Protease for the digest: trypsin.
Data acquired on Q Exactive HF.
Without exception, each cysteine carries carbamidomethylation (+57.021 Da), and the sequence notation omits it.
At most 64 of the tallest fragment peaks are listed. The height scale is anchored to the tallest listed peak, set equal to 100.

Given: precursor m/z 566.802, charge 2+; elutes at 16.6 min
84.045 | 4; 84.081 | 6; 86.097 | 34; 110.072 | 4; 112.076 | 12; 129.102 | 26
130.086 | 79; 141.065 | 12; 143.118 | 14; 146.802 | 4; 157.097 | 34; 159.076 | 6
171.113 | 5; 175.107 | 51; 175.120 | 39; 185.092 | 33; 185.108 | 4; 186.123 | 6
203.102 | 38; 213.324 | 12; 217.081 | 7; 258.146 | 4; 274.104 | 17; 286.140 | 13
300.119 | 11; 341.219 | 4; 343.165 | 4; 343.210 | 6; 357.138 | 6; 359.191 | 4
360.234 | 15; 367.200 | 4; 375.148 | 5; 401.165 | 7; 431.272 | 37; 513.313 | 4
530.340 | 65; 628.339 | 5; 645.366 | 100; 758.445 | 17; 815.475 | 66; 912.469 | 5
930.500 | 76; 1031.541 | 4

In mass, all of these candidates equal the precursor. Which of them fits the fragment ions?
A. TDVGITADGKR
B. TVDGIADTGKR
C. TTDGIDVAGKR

C. Matched ions (b and y): 4 for A, 3 for B and 11 for C.

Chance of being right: 99%
Explained peaks:
175.120: y1
360.234: y3
431.272: y4
530.340: y5
645.366: y6
758.445: y7
815.475: y8
930.500: y9
1031.541: y10
203.102: b2
375.148: b4
343.210: y3-NH3
513.313: y5-NH3
628.339: y6-NH3
185.092: b2-H2O
300.119: b3-H2O
357.138: b4-H2O
175.107: a2
143.118: GI-CO internal
171.113: GI internal
186.123: GK internal
217.081: TD internal
274.104: TDG internal
286.140: DGI internal
401.165: DGID internal
84.081: K-NH3 immonium
86.097: L/I immonium